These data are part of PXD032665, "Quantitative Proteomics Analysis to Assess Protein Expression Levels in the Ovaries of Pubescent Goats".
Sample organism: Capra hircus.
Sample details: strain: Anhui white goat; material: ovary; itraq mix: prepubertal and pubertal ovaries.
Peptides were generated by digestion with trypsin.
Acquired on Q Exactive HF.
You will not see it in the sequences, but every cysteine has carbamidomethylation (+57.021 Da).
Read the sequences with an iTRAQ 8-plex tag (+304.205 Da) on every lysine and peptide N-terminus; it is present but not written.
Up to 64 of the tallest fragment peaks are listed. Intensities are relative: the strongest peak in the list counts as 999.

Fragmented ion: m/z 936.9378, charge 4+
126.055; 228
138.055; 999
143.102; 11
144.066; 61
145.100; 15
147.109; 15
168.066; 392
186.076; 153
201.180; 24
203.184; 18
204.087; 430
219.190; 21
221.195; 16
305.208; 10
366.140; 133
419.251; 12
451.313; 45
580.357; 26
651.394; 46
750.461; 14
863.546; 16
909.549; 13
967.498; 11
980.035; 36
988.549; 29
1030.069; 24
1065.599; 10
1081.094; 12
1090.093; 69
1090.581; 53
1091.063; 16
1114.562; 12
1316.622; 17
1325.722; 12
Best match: NMTLFSDLVAEK with an N-glycan of about 1769 Da, composition not settled, 0.90
Observed mass: 3743.722 Da
Annotation: 451.313 = y1+, 580.357 = y2+, 651.394 = y3+, 750.461 = y4+, 863.546 = y5+, 1065.599 = y7+, 419.251 = b1+, 138.055 = oxonium HexNAc fragment, 144.066 = oxonium HexNAc fragment, 168.066 = oxonium HexNAc-2H2O, 186.076 = oxonium HexNAc-H2O, 204.087 = oxonium HexNAc, 366.140 = oxonium HexHexNAc, 988.549 = Y0++, 1090.093 = Y1++, 305.208 = cleaved tag